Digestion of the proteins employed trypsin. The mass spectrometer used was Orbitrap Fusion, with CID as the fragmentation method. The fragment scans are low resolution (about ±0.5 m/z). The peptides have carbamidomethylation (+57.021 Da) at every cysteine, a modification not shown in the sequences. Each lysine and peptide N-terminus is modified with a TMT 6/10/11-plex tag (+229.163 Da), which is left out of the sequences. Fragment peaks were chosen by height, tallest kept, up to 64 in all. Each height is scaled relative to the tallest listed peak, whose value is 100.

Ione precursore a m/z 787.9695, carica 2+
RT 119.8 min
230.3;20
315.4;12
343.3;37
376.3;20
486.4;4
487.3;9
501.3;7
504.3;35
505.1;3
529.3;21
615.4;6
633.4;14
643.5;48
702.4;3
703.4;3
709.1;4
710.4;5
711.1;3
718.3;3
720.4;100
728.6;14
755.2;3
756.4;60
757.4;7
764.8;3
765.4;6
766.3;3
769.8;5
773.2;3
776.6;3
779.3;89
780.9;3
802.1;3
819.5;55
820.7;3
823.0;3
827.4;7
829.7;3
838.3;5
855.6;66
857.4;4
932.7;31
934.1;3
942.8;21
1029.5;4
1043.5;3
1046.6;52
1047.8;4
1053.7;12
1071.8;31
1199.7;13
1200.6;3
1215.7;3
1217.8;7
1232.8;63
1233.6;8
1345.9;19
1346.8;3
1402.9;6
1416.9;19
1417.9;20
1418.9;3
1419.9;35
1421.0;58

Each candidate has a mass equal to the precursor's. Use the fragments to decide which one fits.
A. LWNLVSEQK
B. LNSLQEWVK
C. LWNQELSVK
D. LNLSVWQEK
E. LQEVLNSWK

A
b and y ion matches: 16 for A, 4 for B, 8 for C, 9 for D and 4 for E.

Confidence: 99%
Peaks accounted for: 720.4 is y4; 779.3 is precursor-H2O++; 855.6 is b5; 1232.8 is y8; 756.4 is b4; 819.5 is y5; 1046.6 is y7; 643.5 is b3; 343.3 is b1; 504.3 is y2; 1071.8 is b7; 932.7 is y6; 529.3 is b2; 942.8 is b6; 376.3 is y1; 728.6 is a4; 633.4 is y3; 1199.7 is b8; 1053.7 is b7-H2O; 315.4 is a1; 487.3 is y2-NH3; 1233.6 is y8 M+1; 501.3 is a2; 757.4 is b4 M+1; 1047.8 is y7 M+1; 486.4 is y2-H2O; 1029.5 is y7-NH3; 702.4 is y4-H2O; 1215.7 is y8-NH3; 1200.6 is b8 M+1